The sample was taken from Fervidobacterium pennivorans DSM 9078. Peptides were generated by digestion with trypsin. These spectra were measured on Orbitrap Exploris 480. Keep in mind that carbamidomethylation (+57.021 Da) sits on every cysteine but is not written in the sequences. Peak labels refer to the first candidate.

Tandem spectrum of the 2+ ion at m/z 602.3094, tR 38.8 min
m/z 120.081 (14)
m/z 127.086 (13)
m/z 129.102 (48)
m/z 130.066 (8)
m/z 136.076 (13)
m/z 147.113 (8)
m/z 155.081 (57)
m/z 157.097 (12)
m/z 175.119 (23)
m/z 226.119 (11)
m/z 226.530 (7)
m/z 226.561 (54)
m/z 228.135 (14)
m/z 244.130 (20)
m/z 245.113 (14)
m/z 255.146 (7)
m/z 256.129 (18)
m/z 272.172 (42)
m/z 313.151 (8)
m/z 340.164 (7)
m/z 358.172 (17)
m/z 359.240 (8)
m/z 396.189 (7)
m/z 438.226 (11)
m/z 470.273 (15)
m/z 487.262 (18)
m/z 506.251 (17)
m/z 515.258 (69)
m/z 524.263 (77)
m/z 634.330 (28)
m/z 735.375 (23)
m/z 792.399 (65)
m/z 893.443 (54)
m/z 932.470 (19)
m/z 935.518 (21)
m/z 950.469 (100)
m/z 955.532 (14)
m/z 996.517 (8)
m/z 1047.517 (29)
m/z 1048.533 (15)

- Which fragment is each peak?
  * 950.469 = y9
* 524.263 = y10^2
* 515.258 = y10-H2O^2
* 792.399 = y7
* 155.081 = internal PG
* 893.443 = y8
* 129.102 = a2
* 272.172 = y2
* 1047.517 = y10
* 634.330 = y5
* 735.375 = y6
* 175.119 = y1
* 256.129 = internal PGT
* 487.262 = y4
* 120.081 = imm F
* 127.086 = internal PG-CO
* 157.097 = b2
* 438.226 = y8-H2O^2
* 313.151 = internal TNP
* 255.146 = y2-NH3

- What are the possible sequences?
  GVPGTGTFTNPR 99%

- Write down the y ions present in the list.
  y1, y2, y4, y5, y6, y7, y8, y9 and y10.

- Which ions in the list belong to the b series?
  b2.

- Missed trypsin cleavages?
  Missed sites: 0.